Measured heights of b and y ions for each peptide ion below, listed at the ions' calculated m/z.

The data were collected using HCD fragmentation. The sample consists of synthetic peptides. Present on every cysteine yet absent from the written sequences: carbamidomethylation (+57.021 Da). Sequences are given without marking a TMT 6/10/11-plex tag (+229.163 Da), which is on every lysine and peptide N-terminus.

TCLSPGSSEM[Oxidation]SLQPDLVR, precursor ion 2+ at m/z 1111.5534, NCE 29
[175.1190,25] [y1]; [331.2179,25] [b1]; [387.2714,58] [y3]; [491.2485,33] [b2]; [599.3511,33] [y5]; [604.3326,42] [b3]; [691.3646,100] [b4]; [840.4938,8] [y7]; [927.5258,8] [y8]; [1074.5612,8] [y9]
[1148.5455,17] [b9]; [1531.7421,33] [y14]; [1618.7742,17] [y15]

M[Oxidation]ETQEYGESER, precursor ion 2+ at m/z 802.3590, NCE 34
[175.1190,100] [y1]; [304.1616,11] [y2]; [377.2056,21] [b1]; [391.1936,74] [y3]; [506.2482,19] [b2]; [520.2361,3] [y4]; [577.2576,15] [y5]; [607.2959,7] [b3]; [735.3544,11] [b4]; [740.3210,65] [y6]
[864.3970,26] [b5]; [869.3635,13] [y7]; [997.4221,19] [y8]; [1027.4603,8] [b6]; [1084.4818,4] [b7]; [1098.4698,27] [y9]; [1213.5244,10] [b8]; [1227.5125,22] [y10]; [1300.5565,3] [b9]; [1429.5990,6] [b10]

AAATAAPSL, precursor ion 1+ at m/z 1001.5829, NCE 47
[132.1019,1] [y1]; [219.1339,5] [y2]; [301.2073,91] [b1]; [316.1867,4] [y3]; [372.2444,100] [b2]; [443.2816,84] [b3]; [544.3292,42] [b4]; [615.3663,6] [b5]

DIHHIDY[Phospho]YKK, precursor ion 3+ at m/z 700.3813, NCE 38
[345.1971,100] [b1]; [366.7032,17] [b4++]; [367.2704,3] [y2++]; [376.2757,37] [y1]; [423.2452,2] [b5++]; [448.8021,5] [y3++]; [458.2812,58] [b2]; [480.7587,10] [b6++]; [570.3170,42] [y4++]; [595.3401,79] [b3]
[627.8304,20] [y5++]; [684.3724,20] [y6++]; [732.3990,29] [b4]; [733.5336,5] [y2]; [752.9019,19] [y7++]; [821.4313,6] [y8++]; [845.4831,8] [b5]; [877.9734,6] [y9++]; [960.5101,17] [b6]; [1254.6536,3] [y5]

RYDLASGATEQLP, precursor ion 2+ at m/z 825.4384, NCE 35
[116.0706,16] [y1]; [229.1547,7] [y2]; [386.2713,2] [b1]; [468.2610,1] [b6++]; [496.7718,3] [b7++]; [532.2903,13] [b8++]; [582.8141,17] [b9++]; [647.3354,50] [b10++]; [664.3616,14] [b3]; [711.3647,100] [b11++]
[767.9068,12] [b12++]; [777.4457,3] [b4]; [848.4828,3] [b5]; [935.5148,1] [b6]; [992.5363,3] [b7]; [1063.5734,7] [b8]; [1164.6211,4] [b9]; [1264.6056,1] [y12]; [1293.6637,16] [b10]; [1421.7222,11] [b11]

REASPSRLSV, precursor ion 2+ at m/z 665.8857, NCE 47
[118.0863,33] [y1]; [205.1183,100] [y2]; [318.2024,5] [y3]; [385.7216,14] [b5++]; [386.2713,81] [b1]; [429.2375,38] [b6++]; [474.3035,10] [y4]; [507.2881,81] [b7++]; [515.3139,24] [b2]; [563.8301,14] [b8++]
[586.3510,33] [b3]; [607.3462,57] [b9++]; [658.3882,38] [y6]; [673.3831,29] [b4]; [745.4203,19] [y7]; [816.4574,62] [y8]; [857.4678,57] [b6]; [945.5000,52] [y9]

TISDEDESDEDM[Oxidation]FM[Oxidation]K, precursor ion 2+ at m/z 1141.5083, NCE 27
[331.2179,33] [b1]; [376.2757,33] [y1]; [444.3019,50] [b2]; [646.3609,100] [b4]; [775.4035,17] [b5]; [817.4150,33] [y4]; [890.4305,67] [b6]; [1019.4730,33] [b7]; [1061.4845,33] [y6]; [1221.5320,33] [b9]
[1465.6016,33] [b11]

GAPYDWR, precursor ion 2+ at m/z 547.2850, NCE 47
[175.1190,46] [y1]; [287.1917,25] [b1]; [358.2288,43] [b2]; [361.1983,100] [y2]; [455.2816,4] [b3]; [476.2252,1] [y3]; [618.3448,6] [b4]; [733.3718,11] [b5]; [736.3413,2] [y5]